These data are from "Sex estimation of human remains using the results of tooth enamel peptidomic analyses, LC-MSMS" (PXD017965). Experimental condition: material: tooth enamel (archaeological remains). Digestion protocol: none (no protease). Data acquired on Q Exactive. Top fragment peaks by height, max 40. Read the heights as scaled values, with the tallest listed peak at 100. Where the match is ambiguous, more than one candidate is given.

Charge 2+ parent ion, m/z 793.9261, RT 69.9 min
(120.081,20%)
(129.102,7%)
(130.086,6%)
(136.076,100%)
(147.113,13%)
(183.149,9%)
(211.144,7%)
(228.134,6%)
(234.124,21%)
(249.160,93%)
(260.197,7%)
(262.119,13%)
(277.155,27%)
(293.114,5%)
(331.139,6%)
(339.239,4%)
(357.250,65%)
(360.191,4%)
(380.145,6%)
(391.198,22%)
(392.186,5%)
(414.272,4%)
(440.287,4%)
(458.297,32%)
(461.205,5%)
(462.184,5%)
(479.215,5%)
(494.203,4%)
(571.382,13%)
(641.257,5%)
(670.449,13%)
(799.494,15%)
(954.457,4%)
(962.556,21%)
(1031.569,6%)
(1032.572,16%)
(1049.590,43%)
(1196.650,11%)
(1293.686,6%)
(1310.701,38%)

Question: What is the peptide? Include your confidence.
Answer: YINFSYEVLTPLK (prob. 0.99)

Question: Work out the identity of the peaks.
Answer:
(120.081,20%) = imm F
(129.102,7%) = y1-H2O
(130.086,6%) = y1-NH3
(136.076,100%) = imm Y
(147.113,13%) = y1
(183.149,9%) = PL-CO internal
(211.144,7%) = PL internal
(228.134,6%) = IN internal
(234.124,21%) = NF-CO internal
(249.160,93%) = a2
(260.197,7%) = y2
(262.119,13%) = NF internal
(277.155,27%) = b2
(293.114,5%) = YE internal
(331.139,6%) = none
(339.239,4%) = y3-H2O
(357.250,65%) = y3
(360.191,4%) = none
(380.145,6%) = SYE internal
(391.198,22%) = b3
(392.186,5%) = none
(414.272,4%) = none
(440.287,4%) = y4-H2O
(458.297,32%) = y4
(461.205,5%) = none
(462.184,5%) = none
(479.215,5%) = SYEV internal
(494.203,4%) = none
(571.382,13%) = y5
(641.257,5%) = none
(670.449,13%) = y6
(799.494,15%) = y7
(954.457,4%) = none
(962.556,21%) = y8
(1031.569,6%) = y9-H2O
(1032.572,16%) = none
(1049.590,43%) = y9
(1196.650,11%) = y10
(1293.686,6%) = none
(1310.701,38%) = y11

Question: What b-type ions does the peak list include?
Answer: b2 and b3.

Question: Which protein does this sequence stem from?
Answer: Amelogenin, X isoform (AMELX, Q99217), residues 28 to 40.